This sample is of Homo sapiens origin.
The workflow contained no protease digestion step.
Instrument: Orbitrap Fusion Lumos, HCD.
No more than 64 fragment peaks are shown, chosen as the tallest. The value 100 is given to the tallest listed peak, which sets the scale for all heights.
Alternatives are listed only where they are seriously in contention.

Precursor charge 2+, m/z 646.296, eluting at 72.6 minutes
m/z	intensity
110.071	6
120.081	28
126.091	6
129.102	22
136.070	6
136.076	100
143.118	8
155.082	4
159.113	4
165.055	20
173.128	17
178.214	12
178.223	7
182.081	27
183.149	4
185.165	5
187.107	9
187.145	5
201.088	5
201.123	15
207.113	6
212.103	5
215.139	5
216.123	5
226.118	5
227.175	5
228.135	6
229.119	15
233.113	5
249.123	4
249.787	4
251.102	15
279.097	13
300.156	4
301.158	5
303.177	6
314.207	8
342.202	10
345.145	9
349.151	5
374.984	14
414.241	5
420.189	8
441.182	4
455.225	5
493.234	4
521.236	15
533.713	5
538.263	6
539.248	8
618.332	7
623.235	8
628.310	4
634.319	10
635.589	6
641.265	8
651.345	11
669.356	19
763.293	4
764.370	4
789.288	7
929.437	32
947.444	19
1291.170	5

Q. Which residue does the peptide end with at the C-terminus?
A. Tyrosine, written Y.

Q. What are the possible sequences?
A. QPASATLYDYY
Match confidence: secure

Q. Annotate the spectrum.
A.
  182.081 y1
  345.145 y2
  623.235 y4
  226.118 b2
  455.225 b5
  669.356 b7
  947.444 b9
  538.263 b6-H2O
  539.248 b6-NH3
  651.345 b7-H2O
  929.437 b9-H2O
  136.076 imm(Y)

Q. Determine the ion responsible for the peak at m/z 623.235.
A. m/z 623.235 is due to y4, that is, the last 4 residues (YDYY), charge 1+.

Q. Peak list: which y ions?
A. y1, y2 and y4.

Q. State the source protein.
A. Complement C4-A (C4A, P0C0L4), residues 1550 to 1560; number of other genes with the same peptide: 1.